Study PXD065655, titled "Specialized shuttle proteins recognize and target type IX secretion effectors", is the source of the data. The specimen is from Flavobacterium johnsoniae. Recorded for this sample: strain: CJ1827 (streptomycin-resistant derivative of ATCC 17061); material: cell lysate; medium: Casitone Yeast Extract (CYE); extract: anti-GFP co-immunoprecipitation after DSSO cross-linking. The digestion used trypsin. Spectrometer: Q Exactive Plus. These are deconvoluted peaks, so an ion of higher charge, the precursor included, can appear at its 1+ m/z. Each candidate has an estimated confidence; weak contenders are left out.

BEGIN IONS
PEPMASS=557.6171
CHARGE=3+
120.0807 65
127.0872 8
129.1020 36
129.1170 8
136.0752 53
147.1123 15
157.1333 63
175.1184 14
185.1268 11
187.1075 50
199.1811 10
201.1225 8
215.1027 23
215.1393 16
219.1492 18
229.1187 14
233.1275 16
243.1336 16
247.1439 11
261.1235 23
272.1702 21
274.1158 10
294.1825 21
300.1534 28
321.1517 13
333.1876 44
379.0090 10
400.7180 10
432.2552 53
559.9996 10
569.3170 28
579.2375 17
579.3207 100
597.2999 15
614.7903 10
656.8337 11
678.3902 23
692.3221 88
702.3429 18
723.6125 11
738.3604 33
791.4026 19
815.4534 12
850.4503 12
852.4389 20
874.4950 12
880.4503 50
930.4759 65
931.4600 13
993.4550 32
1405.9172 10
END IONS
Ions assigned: 175.1184 is y1 +R; 333.1876 is y3 +GT; 432.2552 is y4 +V; 579.3207 is y5 +F; 678.3902 is y6 +V; 880.4503 is y8 +SD; 579.2375 is b5; 692.3221 is b6 +L; 993.4550 is b9 +VSD; 187.1075 is int. VS; 201.1225 is int. DL-CO; 215.1027 is int. DV; 219.1492 is int. VF-CO; 229.1187 is int. DL; 247.1439 is int. VF; 120.0807 is immonium F; 136.0752 is immonium Y
Likeliest peptide: DGKYDLVSDVFVGTR
Confidence: near certain
Modified residues: none | Chemical formula: C74H115N19O25 | Precursor error: -1.0 ppm | Share of listed intensity explained: 51% | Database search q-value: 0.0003 | Measured neutral mass: 1669.829 Da | Stretches of unproven order: D1-D5, S8-D9, G13-T14